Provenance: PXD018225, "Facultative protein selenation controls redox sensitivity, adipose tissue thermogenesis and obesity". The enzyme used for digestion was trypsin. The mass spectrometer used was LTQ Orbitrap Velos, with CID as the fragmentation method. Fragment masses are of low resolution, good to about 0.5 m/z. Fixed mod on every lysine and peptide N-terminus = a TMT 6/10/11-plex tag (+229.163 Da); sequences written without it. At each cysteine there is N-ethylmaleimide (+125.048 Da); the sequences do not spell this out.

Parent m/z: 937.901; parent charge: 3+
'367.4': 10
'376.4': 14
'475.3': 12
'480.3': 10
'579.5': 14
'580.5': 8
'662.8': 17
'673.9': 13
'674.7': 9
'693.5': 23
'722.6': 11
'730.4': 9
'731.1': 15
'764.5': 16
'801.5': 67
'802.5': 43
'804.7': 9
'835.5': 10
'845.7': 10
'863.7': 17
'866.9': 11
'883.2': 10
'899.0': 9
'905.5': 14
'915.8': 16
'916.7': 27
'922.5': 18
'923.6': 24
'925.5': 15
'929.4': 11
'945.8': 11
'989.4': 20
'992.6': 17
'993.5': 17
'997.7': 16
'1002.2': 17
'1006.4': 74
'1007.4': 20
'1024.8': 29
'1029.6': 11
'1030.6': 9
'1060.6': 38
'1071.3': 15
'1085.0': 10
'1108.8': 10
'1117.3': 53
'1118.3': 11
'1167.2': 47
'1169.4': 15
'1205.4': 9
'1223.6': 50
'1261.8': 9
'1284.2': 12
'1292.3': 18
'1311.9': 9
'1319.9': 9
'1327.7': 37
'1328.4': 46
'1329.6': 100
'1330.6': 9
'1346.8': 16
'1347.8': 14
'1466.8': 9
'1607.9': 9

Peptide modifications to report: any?
No modifications to list.

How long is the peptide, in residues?
20 residues in total.

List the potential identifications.
HLVNAASPSVFLSTKPTQVK [99%]

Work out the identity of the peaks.
1006.4 b15++
801.5 y5
1117.3 y17++
1223.6 y19++
1167.2 y18++
802.5 y5 13C
1060.6 y16++
1024.8 y15++
693.5 b4
989.4 y14++
922.5 b7
1346.8 y8
764.5 b5
1169.4 b18++
1347.8 y8 13C
376.4 y1
579.5 b3
905.5 b7-NH3
673.9 y8++
475.3 y2
945.8 y13++
835.5 b6
480.3 b2

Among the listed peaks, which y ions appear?
y1, y2, y5, y8, y13, y14, y15, y16, y17, y18 and y19.

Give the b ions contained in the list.
b2, b3, b4, b5, b6, b7, b15 and b18.

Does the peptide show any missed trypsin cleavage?
Zero.

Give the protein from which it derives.
C2 domain-containing protein 2 (C2cd2, E9Q3C1), residues 214 to 233.